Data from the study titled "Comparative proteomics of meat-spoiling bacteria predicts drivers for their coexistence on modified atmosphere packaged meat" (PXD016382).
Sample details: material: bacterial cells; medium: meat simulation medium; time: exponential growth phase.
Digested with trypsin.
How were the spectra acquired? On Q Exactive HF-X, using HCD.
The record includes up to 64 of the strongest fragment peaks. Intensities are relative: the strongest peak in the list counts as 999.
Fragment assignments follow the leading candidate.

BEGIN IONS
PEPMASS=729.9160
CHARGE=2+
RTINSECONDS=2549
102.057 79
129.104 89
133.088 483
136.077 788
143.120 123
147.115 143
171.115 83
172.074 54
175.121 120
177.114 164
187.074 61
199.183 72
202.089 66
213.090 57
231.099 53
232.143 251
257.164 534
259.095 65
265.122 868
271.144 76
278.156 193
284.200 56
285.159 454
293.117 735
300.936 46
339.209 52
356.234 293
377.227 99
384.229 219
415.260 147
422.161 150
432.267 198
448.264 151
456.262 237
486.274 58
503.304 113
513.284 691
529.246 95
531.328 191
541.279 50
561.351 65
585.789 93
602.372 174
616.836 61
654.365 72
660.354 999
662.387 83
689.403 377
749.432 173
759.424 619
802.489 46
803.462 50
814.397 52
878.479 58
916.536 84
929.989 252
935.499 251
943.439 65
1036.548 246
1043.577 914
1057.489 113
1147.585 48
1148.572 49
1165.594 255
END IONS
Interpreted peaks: 175.121 y1; 199.183 a2; 616.836 y11++; 916.536 y8
Peptide call: LIANMLESQGVKR
Estimated confidence: 55%
Lower-ranked matches: none in contention